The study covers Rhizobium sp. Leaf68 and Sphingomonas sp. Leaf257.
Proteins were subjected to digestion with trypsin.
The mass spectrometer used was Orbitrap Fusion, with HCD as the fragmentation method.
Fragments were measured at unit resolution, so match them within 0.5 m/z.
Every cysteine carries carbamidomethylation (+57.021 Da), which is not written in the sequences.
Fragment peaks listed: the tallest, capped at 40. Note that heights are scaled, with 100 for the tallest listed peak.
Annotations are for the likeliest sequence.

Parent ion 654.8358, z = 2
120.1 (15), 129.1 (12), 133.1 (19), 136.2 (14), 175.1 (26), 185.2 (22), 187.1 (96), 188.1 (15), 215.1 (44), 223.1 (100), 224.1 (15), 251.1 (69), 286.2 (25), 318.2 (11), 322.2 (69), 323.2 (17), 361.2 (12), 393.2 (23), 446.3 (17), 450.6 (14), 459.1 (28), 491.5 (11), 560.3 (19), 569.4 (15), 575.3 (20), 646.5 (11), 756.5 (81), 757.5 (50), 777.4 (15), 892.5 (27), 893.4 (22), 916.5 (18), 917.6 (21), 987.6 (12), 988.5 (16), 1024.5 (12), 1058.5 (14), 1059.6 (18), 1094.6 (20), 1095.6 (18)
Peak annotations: 361.2: y3, 560.3: y5, 756.5: y7, 916.5: y8, 987.6: y9, 1058.5: y10, 251.1: b2, 322.2: b3, 393.2: b4, 129.1: y1-H2O, 223.1: a2, 136.2: immonium Y, 757.5: y7 isotope
Candidates, best first: {"SYAACPVAQLTK": "99%"}
Molecular formula: C57H93N15O18S; Precursor error: +2.0 ppm; Share of listed intensity explained: 46%; Bonds covered: 6 of 11